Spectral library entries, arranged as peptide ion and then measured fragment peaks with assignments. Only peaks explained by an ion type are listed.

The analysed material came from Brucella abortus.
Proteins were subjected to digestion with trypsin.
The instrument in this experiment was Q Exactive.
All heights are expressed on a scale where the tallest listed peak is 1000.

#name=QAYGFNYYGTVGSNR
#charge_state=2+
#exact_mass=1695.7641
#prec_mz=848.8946
  peak_mz        RA       ion
  120.082       115    imm. F
  136.076       575    imm. Y
  172.109       345        a2
  175.119       323        y1
  182.093       275    b2-H2O
  200.104       448        b2
  346.141       380    b3-NH3
  363.169       111        b3
  403.160       265    b4-NH3
  420.191        78        b4
  433.215       458        y4
  482.203        83 internal-YGFN
  532.286       122        y5
  550.233        84    b5-NH3
  633.329       103        y6
  690.355       970        y7
  827.340       113    b7-NH3
  839.880       658 prec-H2O 2+
  853.419      1000        y8
 1016.474       530        y9
 1130.519       809       y10
 1277.589       301       y11
 1334.619       774       y12
 1480.646        99   y13-NH3
 1497.667       378       y13
 1498.680       558  y13 iso1
Confidence: 99%